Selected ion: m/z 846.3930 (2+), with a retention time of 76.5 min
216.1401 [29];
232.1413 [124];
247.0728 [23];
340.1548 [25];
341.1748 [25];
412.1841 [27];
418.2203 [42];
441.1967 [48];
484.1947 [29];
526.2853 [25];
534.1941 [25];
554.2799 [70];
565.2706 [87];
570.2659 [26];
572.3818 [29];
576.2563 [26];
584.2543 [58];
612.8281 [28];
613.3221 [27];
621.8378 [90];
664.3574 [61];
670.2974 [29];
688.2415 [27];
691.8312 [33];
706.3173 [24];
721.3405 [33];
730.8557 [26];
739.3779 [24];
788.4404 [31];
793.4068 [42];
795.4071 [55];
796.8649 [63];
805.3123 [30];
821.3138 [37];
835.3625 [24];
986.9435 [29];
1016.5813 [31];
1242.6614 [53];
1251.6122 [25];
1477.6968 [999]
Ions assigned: [(232.1413, "y2 +GR"), (418.2203, "y3 +W"), (664.3574, "y5 +VF"), (793.4068, "y6 +E"), (1251.6122, "y10"), (1477.6968, "y12 +PE"), (796.8649, "y13^2 +D"), (441.1967, "b4"), (554.2799, "b5 +I"), (526.2853, "a5"), (584.2543, "PEIDE internal")]
Match: VDPEIDETEVFWGR
Est. probability: 90%
Could also be: none in contention
Molecular formula: C76H110N18O26; Matched intensity: 61%; Backbone bonds with an ion: 8 of 13; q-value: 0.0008; Measured neutral mass: 1690.771 Da; Termini: one end was not made by the enzyme

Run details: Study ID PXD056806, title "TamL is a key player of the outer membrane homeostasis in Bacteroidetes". The sample originates from Flavobacterium johnsoniae. Sample conditions: medium: CYE medium. Peptides were generated by digestion with trypsin. For these measurements the instrument was timsTOF Pro.